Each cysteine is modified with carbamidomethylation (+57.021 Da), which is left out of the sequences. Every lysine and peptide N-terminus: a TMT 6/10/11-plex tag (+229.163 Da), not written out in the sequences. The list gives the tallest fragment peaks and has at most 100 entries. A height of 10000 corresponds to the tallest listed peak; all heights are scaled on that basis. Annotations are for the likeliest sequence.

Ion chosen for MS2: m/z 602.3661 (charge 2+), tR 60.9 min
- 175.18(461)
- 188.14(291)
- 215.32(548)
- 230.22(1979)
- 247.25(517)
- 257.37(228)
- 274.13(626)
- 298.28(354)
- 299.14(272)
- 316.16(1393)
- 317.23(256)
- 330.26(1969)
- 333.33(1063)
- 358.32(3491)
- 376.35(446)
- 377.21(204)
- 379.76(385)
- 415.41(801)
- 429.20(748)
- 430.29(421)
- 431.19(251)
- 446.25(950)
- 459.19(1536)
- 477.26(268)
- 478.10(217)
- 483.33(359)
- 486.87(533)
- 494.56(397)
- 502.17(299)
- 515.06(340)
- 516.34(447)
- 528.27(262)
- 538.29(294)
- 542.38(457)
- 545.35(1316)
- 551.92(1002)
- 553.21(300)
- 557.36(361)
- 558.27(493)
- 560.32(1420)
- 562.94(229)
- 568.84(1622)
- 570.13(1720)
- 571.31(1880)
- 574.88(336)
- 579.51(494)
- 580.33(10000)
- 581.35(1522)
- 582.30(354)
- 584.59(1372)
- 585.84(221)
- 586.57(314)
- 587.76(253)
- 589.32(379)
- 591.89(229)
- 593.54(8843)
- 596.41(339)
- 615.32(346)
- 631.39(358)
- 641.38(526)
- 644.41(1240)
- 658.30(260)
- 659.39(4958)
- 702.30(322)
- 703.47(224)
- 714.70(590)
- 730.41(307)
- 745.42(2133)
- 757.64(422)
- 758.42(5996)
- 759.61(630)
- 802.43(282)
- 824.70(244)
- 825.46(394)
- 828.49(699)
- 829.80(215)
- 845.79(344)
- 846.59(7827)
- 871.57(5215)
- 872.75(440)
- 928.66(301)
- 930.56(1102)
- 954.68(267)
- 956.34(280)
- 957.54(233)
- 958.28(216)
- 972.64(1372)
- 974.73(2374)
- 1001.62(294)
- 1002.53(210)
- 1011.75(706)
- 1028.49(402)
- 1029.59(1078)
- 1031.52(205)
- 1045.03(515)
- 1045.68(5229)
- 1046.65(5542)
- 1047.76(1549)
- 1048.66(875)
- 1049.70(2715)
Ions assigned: 175.18 y1+; 316.16 y3-NH3+; 330.26 a1+; 333.33 y3+; 358.32 b1+; 429.20 y4-NH3+; 446.25 y4+; 459.19 b2+; 542.38 b3-H2O+; 545.35 y5+; 560.32 b3+; 593.54 p-H2O++; 641.38 b4-H2O+; 644.41 y6+; 659.39 b4+; 745.42 y7+; 758.42 b5+; 759.61 b5+ isotope; 828.49 y8-H2O+; 846.59 y8+; 871.57 b6+; 872.75 b6+ isotope; 954.68 b7-H2O+; 972.64 b7+; 1029.59 b8+
Assignment: QTTVVITGR, 99%
Mods: only the fixed ones | Chemical formula: C49[13C]4H95N14[15N]O16 | Mass error: -0.8 ppm | Share of listed intensity explained: 48% | Cleavages seen: 8 of 8 | Protein: CATSPERD/E C-terminal domain-containing protein (PAPYR_2962, A0ABQ8UTP0) | Residues: 699-707 | Organism: Paratrimastix pyriformis

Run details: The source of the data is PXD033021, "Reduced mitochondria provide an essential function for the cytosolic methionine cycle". The sample was taken from Paratrimastix pyriformis. The sample: material: cells; tmt channels: differential centrifugation subcellular fractions (LOPIT). Proteolysis: trypsin. MS2 spectra: CID, acquired on Orbitrap Fusion. Low-resolution MS/MS; allow 0.5 m/z on fragment masses.